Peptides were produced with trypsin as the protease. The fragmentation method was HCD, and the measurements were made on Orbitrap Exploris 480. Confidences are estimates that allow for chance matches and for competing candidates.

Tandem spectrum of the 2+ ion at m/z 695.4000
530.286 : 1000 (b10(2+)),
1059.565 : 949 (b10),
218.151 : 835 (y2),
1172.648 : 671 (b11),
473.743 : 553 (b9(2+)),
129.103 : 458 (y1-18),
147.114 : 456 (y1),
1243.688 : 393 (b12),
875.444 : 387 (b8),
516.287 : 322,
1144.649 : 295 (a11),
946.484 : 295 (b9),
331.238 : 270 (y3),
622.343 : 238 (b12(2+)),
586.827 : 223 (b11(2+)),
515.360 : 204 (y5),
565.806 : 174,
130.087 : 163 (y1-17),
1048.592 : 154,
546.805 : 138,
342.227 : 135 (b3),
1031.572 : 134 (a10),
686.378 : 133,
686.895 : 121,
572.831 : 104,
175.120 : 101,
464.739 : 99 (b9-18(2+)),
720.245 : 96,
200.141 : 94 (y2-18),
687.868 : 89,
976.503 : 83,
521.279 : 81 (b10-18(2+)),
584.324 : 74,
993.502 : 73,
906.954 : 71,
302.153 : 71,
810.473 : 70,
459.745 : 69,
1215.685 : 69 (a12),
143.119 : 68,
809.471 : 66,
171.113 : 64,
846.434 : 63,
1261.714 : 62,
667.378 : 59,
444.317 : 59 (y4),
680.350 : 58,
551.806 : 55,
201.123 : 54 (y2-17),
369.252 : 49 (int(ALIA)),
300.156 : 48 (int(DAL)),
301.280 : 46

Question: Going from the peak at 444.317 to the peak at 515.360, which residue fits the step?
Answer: The peaks are 71.043 apart, matching alanine (A) with residue mass 71.037.

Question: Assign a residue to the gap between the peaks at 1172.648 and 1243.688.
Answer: Spacing 71.040 -> alanine (A), residue mass 71.037.

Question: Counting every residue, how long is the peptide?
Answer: It has 13 residues.

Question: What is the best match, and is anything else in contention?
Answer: GKRPSFSDALIAK
Match confidence: very strong
Other candidates: none found

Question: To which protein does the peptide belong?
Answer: indole-3-glycerol-phosphate synthase (C3Y92_17765, A0A4V0YR91, Solidesulfovibrio carbinolicus), residues 31 to 43.

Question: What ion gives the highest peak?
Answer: The ion at m/z 530.286 is b10(2+), corresponding to the first 10 residues (GKRPSFSDAL), charge 2+.

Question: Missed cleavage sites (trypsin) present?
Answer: Yes, 1; the enzyme did not cut after K2.